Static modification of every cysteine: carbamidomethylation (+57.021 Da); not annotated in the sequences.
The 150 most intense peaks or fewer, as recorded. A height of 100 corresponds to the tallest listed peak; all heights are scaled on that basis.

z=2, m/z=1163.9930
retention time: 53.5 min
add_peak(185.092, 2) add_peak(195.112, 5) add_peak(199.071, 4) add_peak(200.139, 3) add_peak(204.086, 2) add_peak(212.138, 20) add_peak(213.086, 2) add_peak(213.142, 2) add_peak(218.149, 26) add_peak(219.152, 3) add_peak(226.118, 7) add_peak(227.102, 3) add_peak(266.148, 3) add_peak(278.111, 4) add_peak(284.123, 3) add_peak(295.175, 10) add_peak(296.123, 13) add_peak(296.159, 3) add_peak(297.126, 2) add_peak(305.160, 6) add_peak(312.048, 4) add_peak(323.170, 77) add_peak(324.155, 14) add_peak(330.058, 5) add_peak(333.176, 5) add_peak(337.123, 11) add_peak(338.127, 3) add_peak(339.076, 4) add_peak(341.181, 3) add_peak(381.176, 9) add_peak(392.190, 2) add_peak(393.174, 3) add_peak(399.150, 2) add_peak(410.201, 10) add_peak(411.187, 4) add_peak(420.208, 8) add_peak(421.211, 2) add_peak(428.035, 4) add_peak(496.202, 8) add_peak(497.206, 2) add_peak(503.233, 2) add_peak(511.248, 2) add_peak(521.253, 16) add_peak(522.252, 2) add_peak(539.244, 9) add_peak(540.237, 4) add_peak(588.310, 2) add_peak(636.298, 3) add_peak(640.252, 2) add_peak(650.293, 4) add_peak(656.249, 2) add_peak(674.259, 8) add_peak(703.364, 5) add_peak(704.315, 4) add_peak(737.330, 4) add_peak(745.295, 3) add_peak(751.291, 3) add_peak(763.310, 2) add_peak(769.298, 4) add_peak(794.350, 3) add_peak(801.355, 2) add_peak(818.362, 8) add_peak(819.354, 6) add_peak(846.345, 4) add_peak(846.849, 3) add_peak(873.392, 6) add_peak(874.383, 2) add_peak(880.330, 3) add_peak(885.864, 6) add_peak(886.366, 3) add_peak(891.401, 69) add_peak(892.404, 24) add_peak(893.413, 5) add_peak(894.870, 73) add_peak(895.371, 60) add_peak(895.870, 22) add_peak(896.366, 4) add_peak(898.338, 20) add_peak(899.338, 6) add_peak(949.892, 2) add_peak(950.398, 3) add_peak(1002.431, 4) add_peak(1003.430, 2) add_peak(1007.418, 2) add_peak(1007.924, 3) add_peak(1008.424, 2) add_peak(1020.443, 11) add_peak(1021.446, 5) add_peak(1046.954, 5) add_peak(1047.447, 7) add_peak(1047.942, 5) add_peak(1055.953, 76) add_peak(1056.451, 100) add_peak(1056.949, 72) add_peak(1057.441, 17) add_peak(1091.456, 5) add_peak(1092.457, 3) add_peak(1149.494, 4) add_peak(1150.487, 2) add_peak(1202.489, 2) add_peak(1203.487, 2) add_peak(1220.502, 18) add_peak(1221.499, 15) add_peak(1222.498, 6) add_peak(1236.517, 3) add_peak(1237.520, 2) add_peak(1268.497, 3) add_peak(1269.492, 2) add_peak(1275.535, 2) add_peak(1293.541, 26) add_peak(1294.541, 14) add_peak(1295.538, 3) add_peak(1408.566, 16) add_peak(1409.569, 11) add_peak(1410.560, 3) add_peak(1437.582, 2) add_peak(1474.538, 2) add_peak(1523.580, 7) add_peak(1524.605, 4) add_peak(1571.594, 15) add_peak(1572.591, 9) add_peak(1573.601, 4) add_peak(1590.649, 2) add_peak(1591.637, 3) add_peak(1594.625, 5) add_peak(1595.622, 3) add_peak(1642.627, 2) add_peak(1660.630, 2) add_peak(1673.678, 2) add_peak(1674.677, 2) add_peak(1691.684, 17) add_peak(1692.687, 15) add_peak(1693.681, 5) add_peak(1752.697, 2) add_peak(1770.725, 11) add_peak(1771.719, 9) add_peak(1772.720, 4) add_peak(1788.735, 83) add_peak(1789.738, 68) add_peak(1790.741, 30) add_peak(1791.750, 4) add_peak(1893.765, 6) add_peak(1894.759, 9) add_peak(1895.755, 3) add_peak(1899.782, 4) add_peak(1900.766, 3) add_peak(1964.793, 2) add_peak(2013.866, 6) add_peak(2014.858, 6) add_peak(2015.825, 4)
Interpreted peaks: 1056.451 y21^2 M+1, 1788.735 y18, 323.170 int PPQ, 1055.953 y21^2, 894.870 y18^2, 1056.949 y21^2 M+2, 891.401 y9, 1789.738 y18 M+1, 895.371 y18^2 M+1, 1790.741 y18 M+2, 1293.541 y13, 218.149 y2, 892.404 y9 M+1, 895.870 y18^2 M+2, 1691.684 y17, 1408.566 y14, 521.253 y5, 1692.687 y17 M+1, 1294.541 y13 M+1, 296.123 b3-H2O, 1020.443 y10, 1770.725 y18-H2O, 1409.569 y14 M+1, 410.201 int SPPQ, 539.244 b5, 381.176 int PPAD, 1771.719 y18-H2O M+1, 496.202 int PPADD, 420.208 y4, 226.118 int PQ, 1523.580 y15, 1047.447 y21-H2O^2 M+1, 885.864 y18-H2O^2, 873.392 y9-H2O, 1046.954 y21-H2O^2, 333.176 y3, 1091.456 b11, 1047.942 y21-H2O^2 M+2, 1693.681 y17 M+2, 1021.446 y10 M+1, 893.413 y9 M+2, 1594.625 y16, 195.112 int PP, 650.293 y6, 411.187 b4, 1149.494 y11, 199.071 b2-H2O, 846.345 y17^2, 1791.750 y18 M+3, 1899.782 y19-NH3, 1002.431 y10-H2O, 1772.720 y18-H2O M+2, 737.330 y7, 896.366 y18^2 M+3, 886.366 y18-H2O^2 M+1, 794.350 y8, 1595.622 y16 M+1, 1410.560 y14 M+2, 1295.538 y13 M+2, 284.123 int PAD, 393.174 b4-H2O, 200.139 y2-H2O, 1236.517 y12, 1092.457 b11 M+1, 227.102 int EP, 219.152 y2 M+1, 1007.924 y20^2 M+1, 846.849 y17^2 M+1, 950.398 y19-H2O^2 M+1, 636.298 b6, 266.148 int PPA, 874.383 y9-NH3, 1590.649 b16, 949.892 y19-H2O^2, 1275.535 y13-H2O, 511.248 a5, 1673.678 y17-H2O, 588.310 int PPQPPA, 1007.418 y20^2, 1008.424 y20^2 M+2, 1150.487 y11 M+1, 1237.520 y12 M+1, 421.211 y4 M+1, 399.150 int PADD, 297.126 b3-H2O M+1, 522.252 y5 M+1, 497.206 int PPADD M+1, 1674.677 y17-H2O M+1, 1003.430 y10-H2O M+1, 185.092 int SP
Suggested sequence: ESPPQPPADDGSEEPGSETSDAK
Posterior probability: 99%
Next best: nothing close
PTMs: none | Chemical formula: C94H143N25O44 | Bonds covered: 20 of 22 | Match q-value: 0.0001 | Precursor neutral mass: 2325.971 Da

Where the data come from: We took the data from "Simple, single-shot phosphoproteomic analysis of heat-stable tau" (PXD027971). The study's record names Macaca mulatta and Rattus norvegicus. The digest was prepared with trypsin. Tandem mass spectra were obtained on Q Exactive.